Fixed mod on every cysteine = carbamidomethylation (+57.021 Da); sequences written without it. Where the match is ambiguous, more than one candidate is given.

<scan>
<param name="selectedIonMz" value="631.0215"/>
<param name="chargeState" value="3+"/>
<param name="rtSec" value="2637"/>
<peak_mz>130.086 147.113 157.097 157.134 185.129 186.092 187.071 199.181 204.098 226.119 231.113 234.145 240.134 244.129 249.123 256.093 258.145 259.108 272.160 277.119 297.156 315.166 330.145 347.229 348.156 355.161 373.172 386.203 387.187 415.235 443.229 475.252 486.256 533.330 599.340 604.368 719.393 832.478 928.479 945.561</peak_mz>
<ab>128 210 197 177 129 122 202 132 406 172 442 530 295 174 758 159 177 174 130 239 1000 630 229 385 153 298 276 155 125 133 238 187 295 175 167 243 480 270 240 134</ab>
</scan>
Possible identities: {"EFALLDKEIIDASVLSK": "99%"}
PTMs: none
Calculated monoisotopic mass: 1890.0350 Da
Precursor mass error: +4.1 ppm
Explained intensity: 63%
Cleavages seen: 10 of 16
Order not shown by the fragments: E1-F2, L4-E8, S13-V14
Explained peaks:
| m/z | ion |
|---|---|
| 249.123 | a2 |
| 234.145 | y2 |
| 719.393 | y7 |
| 347.229 | y3 |
| 355.161 | int(DKE-H2O) |
| 486.256 | int(LDKE) |
| 240.134 | int(KE-H2O) |
| 373.172 | int(DKE) |
| 832.478 | y8 |
| 604.368 | y6 |
| 928.479 | b8-H2O |
| 277.119 | b2 |
| 443.229 | b4-H2O |
| 330.145 | b3-H2O |
| 147.113 | y1 |
| 187.071 | int(DA) |
| 157.134 | int(AL-CO) |
| 258.145 | int(KE) |
| 533.330 | y5 |
| 244.129 | int(DK) |
| 259.108 | b2-H2O |
| 348.156 | b3 |
| 945.561 | y9 |
| 185.129 | int(AL) |
| 130.086 | y1-NH3 |
| 387.187 | int(IDAS) |

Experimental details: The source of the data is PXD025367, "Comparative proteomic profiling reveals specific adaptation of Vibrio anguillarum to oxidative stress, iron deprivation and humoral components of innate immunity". Source organism: Vibrio anguillarum. The study examines how the fish pathogen Vibrio anguillarum adapts its proteome to conditions mimicking vibriosis: growth phase, oxidative stress, iron limitation and exposure to salmon serum (complement). Cell pellets and secretomes were profiled by label-free proteomics. Proteolysis: trypsin. Which instrument and fragmentation? Q Exactive and HCD.